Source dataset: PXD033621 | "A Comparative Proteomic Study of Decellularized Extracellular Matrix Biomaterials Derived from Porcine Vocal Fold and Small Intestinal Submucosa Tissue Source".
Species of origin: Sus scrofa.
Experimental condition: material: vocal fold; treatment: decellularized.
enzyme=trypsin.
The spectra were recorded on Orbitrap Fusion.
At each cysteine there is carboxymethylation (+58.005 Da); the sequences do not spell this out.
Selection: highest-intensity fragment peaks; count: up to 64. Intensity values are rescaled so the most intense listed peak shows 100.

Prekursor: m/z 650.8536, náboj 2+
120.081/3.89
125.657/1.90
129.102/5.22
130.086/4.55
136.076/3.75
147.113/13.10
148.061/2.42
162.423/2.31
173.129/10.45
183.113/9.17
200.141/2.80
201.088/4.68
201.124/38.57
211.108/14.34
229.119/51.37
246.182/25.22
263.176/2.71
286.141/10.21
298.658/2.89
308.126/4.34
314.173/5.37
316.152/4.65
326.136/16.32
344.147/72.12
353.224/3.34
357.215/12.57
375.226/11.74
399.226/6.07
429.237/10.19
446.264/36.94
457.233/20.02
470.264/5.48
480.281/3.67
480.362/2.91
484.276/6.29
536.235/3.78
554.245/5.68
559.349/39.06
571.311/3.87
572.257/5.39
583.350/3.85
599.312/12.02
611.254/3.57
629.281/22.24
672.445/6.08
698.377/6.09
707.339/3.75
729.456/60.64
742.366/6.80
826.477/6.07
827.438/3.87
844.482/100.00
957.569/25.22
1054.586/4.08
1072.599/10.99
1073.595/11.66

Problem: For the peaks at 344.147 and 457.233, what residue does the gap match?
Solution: The match is leucine or isoleucine (L/I): gap 113.086, residue mass 113.084.

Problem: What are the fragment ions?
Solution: 147.113 -> y1, 446.264 -> y4, 844.482 -> y7, 957.569 -> y8, 1072.599 -> y9, 229.119 -> b2, 344.147 -> b3, 457.233 -> b4, 129.102 -> y1-H2O, 130.086 -> y1-NH3, 429.237 -> y4-NH3, 826.477 -> y7-H2O, 1054.586 -> y9-H2O, 211.108 -> b2-H2O, 326.136 -> b3-H2O, 201.124 -> a2, 316.152 -> a3, 1073.595 -> y9 13C

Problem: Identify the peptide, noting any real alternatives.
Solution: LDDIIERIGEK
Chance of being right: 0.85
Other possibilities: none